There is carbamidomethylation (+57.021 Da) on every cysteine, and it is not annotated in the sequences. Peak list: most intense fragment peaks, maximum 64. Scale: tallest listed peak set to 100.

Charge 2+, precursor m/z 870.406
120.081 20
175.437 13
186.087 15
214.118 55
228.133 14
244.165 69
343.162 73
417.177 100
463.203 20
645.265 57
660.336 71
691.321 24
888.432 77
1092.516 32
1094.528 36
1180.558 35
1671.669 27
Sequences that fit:
  VNEFASGFPMPGFDPK, probability 90%
Molecular formula: C81H114N18O23S | Calculated monoisotopic mass: 1738.8025 Da | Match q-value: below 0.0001 | From protein: Serine hydroxymethyltransferase (THAPSDRAFT_26031, B8CCS6) | Position in protein: 455-470 | Measured neutral mass: 1738.797 Da
Fragment annotation:
- y2, 244.165
- y6, 660.336
- y8, 888.432
- y10, 1092.516
- b2, 214.118
- b3, 343.162
- int PGFD, 417.177
- Imm-F, 120.081

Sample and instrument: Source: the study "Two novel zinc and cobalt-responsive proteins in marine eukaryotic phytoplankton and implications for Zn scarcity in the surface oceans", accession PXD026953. Sample conditions: organism: Thalassiosira pseudonana; strain: CCMP1335; material: whole cells; treatment: zinc added (no cobalt); time: log phase; medium: EDTA-buffered trace metal seawater medium. Digestion of the proteins employed trypsin. The spectra were recorded on Q Exactive.